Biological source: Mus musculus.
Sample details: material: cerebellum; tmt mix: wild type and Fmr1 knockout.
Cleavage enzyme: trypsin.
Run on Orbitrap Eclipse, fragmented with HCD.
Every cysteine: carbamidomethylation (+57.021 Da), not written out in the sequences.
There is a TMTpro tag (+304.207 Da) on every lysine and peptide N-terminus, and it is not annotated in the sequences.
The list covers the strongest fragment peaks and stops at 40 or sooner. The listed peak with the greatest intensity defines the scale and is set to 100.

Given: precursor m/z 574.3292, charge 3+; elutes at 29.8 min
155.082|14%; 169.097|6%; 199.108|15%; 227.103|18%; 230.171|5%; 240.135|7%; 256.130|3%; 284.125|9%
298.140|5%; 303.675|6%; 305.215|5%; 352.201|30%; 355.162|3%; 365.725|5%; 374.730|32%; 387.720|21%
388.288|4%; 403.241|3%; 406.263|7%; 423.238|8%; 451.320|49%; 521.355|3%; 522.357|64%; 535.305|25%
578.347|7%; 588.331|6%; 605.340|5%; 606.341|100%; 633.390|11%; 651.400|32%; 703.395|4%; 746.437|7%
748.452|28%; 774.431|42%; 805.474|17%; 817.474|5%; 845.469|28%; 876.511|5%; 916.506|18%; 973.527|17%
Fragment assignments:
int GP 155.08
int AP 169.10
int PE-CO 199.11
int PE 227.10
int APA 240.14
int GPE 284.13
int EAP 298.14
cleaved tag 305.22
int AGPE 355.16
y4-H2O 2+ 365.73
y4 2+ 374.73
y5 2+ 403.24
b1 406.26
y1 451.32
y2 522.36
b2 535.31
a3 578.35
b3-H2O 588.33
b3 606.34
y3-H2O 633.39
y3 651.40
b4 703.40
a5 746.44
y4 748.45
b5 774.43
y5 805.47
a6 817.47
b6 845.47
y6 876.51
b7 916.51
b8 973.53
Putative IDs:
1) TEAPAAAGPEAK	confident, 99%
Mods: only the fixed ones | Elemental formula: C63[13C]14H127N15[15N]4O24 | Calculated monoisotopic mass: 1719.9652 Da | Precursor error: +0.3 ppm | Share of listed intensity explained: 88% | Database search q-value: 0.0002 | Taxon: Mus musculus | Measured neutral mass: 1719.966 Da | Residues whose order the peaks leave open: none